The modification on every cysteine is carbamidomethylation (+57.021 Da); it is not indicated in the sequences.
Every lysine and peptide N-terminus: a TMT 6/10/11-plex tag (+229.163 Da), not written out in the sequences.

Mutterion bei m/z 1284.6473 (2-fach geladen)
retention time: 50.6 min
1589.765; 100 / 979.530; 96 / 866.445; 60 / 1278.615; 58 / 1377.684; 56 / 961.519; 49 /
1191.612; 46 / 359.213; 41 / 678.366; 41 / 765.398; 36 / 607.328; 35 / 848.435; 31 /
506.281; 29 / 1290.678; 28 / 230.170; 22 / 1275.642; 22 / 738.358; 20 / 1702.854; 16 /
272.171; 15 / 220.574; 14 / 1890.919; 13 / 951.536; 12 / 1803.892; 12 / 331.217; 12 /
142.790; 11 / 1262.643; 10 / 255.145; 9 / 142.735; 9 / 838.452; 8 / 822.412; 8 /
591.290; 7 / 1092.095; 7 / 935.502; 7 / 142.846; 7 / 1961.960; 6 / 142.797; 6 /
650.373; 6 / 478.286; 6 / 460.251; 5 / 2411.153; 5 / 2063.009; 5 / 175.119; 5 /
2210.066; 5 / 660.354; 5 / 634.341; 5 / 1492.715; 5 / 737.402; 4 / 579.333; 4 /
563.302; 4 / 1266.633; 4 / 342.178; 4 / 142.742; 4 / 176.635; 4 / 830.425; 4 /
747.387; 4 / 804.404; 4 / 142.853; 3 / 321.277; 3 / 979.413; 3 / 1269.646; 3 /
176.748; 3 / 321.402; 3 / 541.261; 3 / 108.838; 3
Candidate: EFTASTLPDVPTNVEFMTSPR, firm
Mods: only the fixed ones
Formula: C111[13C]4H179N26[15N]O37S
Mass error: +0.8 ppm
Matched intensity: 87%
Backbone bonds with an ion: 15 of 20
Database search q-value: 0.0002
Residues the ladder does not order: P11-E15, T18-S19
What each peak is:
1589.765 y14
979.530 b7
866.445 b6
1278.615 y11
1377.684 y12
961.519 b7-H2O
1191.612 b9
359.213 b1
678.366 b4
765.398 b5
607.328 b3
848.435 b6-H2O
506.281 b2
1290.678 b10
230.170 intact tag
1275.642 parent-H2O(2+)
738.358 y6
1702.854 y15
272.171 y2
1890.919 y17
951.536 a7
1803.892 y16
331.217 a1
255.145 y2-NH3
838.452 a6
591.290 y5
1961.960 y18
650.373 a4
478.286 a2
460.251 y4
2063.009 y19
175.119 y1
660.354 b4-H2O
1492.715 y13
737.402 a5
579.333 a3
342.178 y3-NH3
747.387 b5-H2O
541.261 internal-PTNVE

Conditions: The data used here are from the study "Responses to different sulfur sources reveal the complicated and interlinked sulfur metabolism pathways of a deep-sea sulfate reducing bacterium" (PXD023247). Species: Oceanidesulfovibrio marinus. Conditions of this sample: run type: fraction series; strain: CS1; material: cells. Proteins were digested with trypsin. The measurements used Q Exactive Plus as the mass spectrometer and HCD for fragmentation.